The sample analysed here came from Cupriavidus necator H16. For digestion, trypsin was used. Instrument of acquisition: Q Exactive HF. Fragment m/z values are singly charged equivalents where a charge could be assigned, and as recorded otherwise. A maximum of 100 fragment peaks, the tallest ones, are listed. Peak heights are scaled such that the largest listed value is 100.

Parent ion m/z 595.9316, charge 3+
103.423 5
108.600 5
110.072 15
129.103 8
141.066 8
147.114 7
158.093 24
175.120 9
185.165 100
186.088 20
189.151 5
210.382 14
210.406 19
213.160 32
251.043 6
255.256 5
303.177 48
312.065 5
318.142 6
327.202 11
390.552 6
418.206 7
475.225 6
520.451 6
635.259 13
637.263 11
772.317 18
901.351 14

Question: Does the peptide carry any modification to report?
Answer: Yes (carbamidomethylation on C12 and deamidation on N14).

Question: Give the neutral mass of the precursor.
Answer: Using (m/z − 1.00728) × 3, the mass is 1784.773 Da.

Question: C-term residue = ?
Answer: R = arginine.

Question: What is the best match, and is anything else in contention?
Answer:
#1 IVNADGSEVEHC[+57.0215]GN[+0.9840]GAR | 0.99

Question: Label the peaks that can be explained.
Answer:
| m/z | ion |
|---|---|
| 185.165 | a2 |
| 303.177 | y3 |
| 213.160 | b2 |
| 158.093 | y1-NH3 |
| 186.088 | internal NA |
| 772.317 | y7 |
| 110.072 | imm. H |
| 901.351 | y8 |
| 635.259 | y6 |
| 327.202 | b3 |
| 637.263 | y12^2 |
| 175.120 | y1 |
| 418.206 | y4 |
| 475.225 | y5 |